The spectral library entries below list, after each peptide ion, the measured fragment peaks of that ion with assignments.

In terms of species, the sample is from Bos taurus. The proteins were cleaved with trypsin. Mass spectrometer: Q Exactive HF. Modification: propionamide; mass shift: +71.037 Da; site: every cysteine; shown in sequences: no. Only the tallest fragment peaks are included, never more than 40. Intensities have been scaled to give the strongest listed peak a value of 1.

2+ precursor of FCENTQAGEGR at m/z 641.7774
104.016 ... 0.20, 110.071 ... 0.22,
120.081 ... 0.66 imm(F), 129.103 ... 0.24,
165.102 ... 0.23, 175.765 ... 0.20,
210.594 ... 0.20, 212.967 ... 0.78,
217.098 ... 0.32, 294.127 ... 0.90 a2,
303.215 ... 0.25, 310.512 ... 0.21,
322.124 ... 0.30 b2, 346.142 ... 0.26,
398.150 ... 0.20, 418.204 ... 0.52 y4,
489.242 ... 0.52 y5, 560.234 ... 0.18,
693.775 ... 0.20, 718.343 ... 0.27 y7,
718.487 ... 0.22, 832.389 ... 0.40 y8,
961.428 ... 1.00 y9
Chance of being right: 99%

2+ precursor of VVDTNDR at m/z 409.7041
60.045 ... 0.02, 68.916 ... 0.02,
70.066 ... 0.09, 72.081 ... 1.00 imm(V),
74.061 ... 0.03 imm(T), 84.045 ... 0.05,
84.081 ... 0.09, 86.097 ... 0.12,
87.056 ... 0.02 imm(N), 88.040 ... 0.02 imm(D),
101.071 ... 0.02, 102.055 ... 0.09,
104.053 ... 0.05, 110.071 ... 0.04,
115.087 ... 0.02, 120.081 ... 0.03,
129.103 ... 0.10, 130.087 ... 0.03,
136.076 ... 0.02, 147.113 ... 0.06,
158.093 ... 0.02 y1-NH3, 171.149 ... 0.74 a2,
173.056 ... 0.04, 173.128 ... 0.04,
175.119 ... 0.24 y1, 199.144 ... 0.18 b2,
212.972 ... 0.03, 241.627 ... 0.02,
259.141 ... 0.08, 345.189 ... 0.02,
359.205 ... 0.02, 404.192 ... 0.02 y3,
505.236 ... 0.15 y4, 517.275 ... 0.10,
574.299 ... 0.03, 602.253 ... 0.03 y5-H2O,
603.239 ... 0.02 y5-NH3, 620.264 ... 0.46 y5,
631.318 ... 0.02, 719.331 ... 0.09 y6
Chance of being right: 99%